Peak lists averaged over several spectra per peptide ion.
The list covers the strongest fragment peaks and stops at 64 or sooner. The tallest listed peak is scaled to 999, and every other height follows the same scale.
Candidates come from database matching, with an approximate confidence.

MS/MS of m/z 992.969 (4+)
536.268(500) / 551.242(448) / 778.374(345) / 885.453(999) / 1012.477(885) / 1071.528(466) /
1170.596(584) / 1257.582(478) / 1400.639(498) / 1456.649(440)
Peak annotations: b8 885.453, y9 1012.477, b10 1170.596, b9++ 536.268, b9 1071.528, y5 551.242, y13 1456.649, y7 778.374
Proposed peptide: RNGTTVQQWVSQAGAQDC[+57.0215]VLALENESNPHNLGGMMR 60%

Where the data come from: Material from Escherichia coli was analysed. The technique used to fragment the peptides was HCD.